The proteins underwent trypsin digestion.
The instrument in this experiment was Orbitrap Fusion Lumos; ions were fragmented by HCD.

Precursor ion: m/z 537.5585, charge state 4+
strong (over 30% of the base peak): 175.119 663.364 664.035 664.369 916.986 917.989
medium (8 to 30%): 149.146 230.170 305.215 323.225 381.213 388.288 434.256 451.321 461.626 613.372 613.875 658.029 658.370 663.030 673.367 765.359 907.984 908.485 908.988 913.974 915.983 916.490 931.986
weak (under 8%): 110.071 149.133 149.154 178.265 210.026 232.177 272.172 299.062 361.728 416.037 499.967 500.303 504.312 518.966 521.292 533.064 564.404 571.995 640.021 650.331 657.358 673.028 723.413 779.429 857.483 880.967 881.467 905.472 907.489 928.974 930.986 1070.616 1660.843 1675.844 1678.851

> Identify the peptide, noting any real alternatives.
[TMTpro]-ESEDVK[TMTpro]EK[TMTpro]DR
Probability: 98%

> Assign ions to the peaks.
175.119 = y1+, 765.359 = b4+, 461.626 = y6+++, 658.370 = b9+++, 305.215 = whole tag, 434.256 = b1+, 650.331 = b3+, 521.292 = b2+, 571.995 = y9+++, 857.483 = y9++, 361.728 = y3++, 500.303 = y7+++ isotope, 499.967 = y7+++

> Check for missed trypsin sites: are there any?
2, namely after K6 and K8.

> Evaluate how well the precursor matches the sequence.
-0.1 ppm, based on a calculated m/z of 537.5586.

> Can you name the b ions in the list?
b1, b2, b3, b4 and b9.

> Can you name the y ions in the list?
y1, y3, y6, y7 and y9.